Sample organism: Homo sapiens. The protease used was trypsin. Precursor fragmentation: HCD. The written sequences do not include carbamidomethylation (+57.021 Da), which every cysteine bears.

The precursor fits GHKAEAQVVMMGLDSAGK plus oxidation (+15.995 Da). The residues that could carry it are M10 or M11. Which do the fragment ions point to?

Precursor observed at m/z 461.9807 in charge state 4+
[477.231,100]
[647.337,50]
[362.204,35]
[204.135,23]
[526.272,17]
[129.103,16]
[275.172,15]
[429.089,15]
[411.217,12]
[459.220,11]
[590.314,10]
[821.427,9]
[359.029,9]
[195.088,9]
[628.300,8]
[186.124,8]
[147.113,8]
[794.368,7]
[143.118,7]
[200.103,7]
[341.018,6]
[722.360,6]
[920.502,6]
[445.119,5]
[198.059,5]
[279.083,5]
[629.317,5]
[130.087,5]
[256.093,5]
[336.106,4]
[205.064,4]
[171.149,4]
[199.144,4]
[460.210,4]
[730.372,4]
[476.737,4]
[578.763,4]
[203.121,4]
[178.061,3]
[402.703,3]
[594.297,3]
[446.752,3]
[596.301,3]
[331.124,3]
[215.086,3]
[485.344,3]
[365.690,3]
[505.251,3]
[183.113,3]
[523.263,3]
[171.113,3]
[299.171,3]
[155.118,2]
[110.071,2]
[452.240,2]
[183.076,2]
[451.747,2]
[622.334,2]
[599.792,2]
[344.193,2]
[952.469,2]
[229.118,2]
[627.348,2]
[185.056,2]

ion(s): b10++ at 526.272 and y8+ at 794.368 | fits: M11 | does not fit: M10. Modification site M11, peptide GHKAEAQVVMM[Oxidation]GLDSAGK.

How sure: 98%
Labelled peaks:
* 477.231 = y5+
* 647.337 = y7+
* 362.204 = y4+
* 204.135 = y2+
* 526.272 = b10++
* 129.103 = y1-H2O+
* 275.172 = y3+
* 411.217 = b8++
* 459.220 = y5-H2O+
* 590.314 = y6+
* 821.427 = b8+
* 195.088 = b2+
* 628.300 = b12++
* 186.124 = y2-H2O+
* 147.113 = y1+
* 794.368 = y8+
* 143.118 = internal-GL-CO
* 200.103 = internal-AQ
* 722.360 = b7+
* 920.502 = b9+
* 279.083 = internal-MM[Oxidation]
* 130.087 = y1-NH3+
* 336.106 = internal-MM[Oxidation]G
* 205.064 = internal-M[Oxidation]G
* 171.149 = internal-VV-CO
* 199.144 = internal-VV
* 730.372 = y8-CH4SO+
* 402.703 = b8-NH3++
* 594.297 = b6+
* 331.124 = internal-DSAG
* 505.251 = b5-H2O+
* 523.263 = b5+
* 171.113 = internal-GL
* 299.171 = internal-AQV
* 110.071 = H immonium
* 452.240 = b9-NH3++
* 451.747 = b9-H2O++
* 599.792 = b11++
* 344.193 = y4-H2O+
* 229.118 = internal-LD